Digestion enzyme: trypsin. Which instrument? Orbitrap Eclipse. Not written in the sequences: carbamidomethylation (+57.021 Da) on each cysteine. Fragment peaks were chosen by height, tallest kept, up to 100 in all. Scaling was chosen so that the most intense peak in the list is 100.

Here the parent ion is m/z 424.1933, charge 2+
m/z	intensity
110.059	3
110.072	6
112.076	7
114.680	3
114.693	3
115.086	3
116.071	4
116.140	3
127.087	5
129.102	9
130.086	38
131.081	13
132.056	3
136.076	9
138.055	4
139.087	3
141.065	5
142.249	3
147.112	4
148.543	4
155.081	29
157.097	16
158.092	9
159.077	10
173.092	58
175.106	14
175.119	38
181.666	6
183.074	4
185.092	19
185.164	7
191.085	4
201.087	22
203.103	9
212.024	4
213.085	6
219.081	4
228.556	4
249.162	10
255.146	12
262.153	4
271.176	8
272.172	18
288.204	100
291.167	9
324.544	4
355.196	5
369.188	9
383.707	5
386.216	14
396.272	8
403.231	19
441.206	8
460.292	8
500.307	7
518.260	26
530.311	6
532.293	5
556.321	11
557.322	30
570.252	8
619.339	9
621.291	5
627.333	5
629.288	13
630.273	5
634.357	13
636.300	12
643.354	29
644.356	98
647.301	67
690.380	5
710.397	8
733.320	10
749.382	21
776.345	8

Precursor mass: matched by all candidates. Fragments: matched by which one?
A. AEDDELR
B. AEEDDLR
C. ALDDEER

AEEDDLR (B). Matching the b and y ions to the spectrum gives 5 for A, 7 for B and 2 for C.

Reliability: firm, 99%
Peak assignments: 158.092 is y1-NH3; 173.092 is a2; 175.119 is y1; 201.087 is b2; 271.176 is y2-NH3; 288.204 is y2; 403.231 is y3; 518.260 is y4; 629.288 is y5-H2O; 630.273 is y5-NH3; 647.301 is y5; 776.345 is y6